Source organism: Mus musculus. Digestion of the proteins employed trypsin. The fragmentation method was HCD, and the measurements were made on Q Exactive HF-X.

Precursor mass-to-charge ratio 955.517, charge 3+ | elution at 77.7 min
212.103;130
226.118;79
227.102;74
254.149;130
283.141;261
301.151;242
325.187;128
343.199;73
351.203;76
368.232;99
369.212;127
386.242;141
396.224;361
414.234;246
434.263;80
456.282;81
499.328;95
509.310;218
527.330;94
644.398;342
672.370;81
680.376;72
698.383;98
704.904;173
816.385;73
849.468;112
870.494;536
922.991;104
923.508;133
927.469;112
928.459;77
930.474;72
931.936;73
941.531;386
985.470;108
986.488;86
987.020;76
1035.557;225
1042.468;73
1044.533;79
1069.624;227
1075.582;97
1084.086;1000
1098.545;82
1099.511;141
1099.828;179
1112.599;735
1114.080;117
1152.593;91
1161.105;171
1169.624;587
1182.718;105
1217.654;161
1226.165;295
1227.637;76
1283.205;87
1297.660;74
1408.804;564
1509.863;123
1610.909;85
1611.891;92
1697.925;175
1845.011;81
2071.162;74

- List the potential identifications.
  AAGTLLNGPPQFSTTPEIKAPEPLSSLK
Confidence: firm, 99%

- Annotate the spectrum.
  y20++ 1084.086, y21++ 1112.599, y22++ 1169.624, y13+ 1408.804, y8+ 870.494, y9+ 941.531, b5-H2O+ 396.224, y6+ 644.398, y23++ 1226.165, b4-H2O+ 283.141, b5+ 414.234, b4+ 301.151, y10+ 1069.624, y19++ 1035.557, b6-H2O+ 509.310, y16+ 1697.925, y13++ 704.904, y22-NH3++ 1161.105, y23-NH3++ 1217.654, a5+ 386.242, y9-H2O+ 923.508, y14+ 1509.863, y16++ 849.468, y11+ 1182.718, y17++ 922.991, b8+ 698.383, y20-NH3++ 1075.582, y15+ 1610.909, y17+ 1845.011, y4+ 434.263, PQ internal 226.118, y18++ 987.020, PE internal 227.102, AGTL internal 343.199, b8-H2O+ 680.376

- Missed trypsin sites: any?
  1 in total, after K19.